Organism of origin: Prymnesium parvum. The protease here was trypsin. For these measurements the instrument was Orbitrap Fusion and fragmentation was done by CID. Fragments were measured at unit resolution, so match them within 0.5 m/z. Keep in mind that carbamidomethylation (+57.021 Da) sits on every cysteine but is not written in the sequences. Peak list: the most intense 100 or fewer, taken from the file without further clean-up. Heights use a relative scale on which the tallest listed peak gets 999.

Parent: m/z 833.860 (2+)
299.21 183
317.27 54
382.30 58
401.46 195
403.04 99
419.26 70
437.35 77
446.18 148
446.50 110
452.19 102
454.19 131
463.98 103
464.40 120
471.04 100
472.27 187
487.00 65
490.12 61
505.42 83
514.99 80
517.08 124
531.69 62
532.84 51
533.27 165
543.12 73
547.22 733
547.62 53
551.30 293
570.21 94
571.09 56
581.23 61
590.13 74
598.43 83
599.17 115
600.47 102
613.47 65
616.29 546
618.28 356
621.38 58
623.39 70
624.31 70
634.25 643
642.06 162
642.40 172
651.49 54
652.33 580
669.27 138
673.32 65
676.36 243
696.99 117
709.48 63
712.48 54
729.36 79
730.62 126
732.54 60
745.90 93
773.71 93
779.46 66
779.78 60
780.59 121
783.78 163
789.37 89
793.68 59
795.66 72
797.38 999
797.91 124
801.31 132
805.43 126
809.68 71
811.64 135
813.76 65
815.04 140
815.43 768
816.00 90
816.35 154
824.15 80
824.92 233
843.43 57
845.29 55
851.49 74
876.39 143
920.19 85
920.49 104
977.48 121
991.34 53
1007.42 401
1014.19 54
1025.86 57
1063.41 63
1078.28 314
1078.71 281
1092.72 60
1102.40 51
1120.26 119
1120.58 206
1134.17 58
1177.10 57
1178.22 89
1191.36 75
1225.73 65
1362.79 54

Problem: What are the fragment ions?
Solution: 547.22 is y4+ | 1007.42 is y8+ | 1078.28 is y9+ | 676.36 is y5+ | 824.92 is p-H2O++ | 1120.58 is b11+ | 472.27 is b5-H2O+ | 642.40 is b7-H2O+ | 805.43 is y6+ | 920.49 is y7+ | 729.36 is b8-H2O+ | 490.12 is b5+ | 991.34 is b10+ | 1102.40 is b11-H2O+

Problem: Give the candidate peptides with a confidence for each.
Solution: EGSSEVASDEEPFQR
Reliability: high, 99%

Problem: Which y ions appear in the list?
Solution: y4, y5, y6, y7, y8 and y9.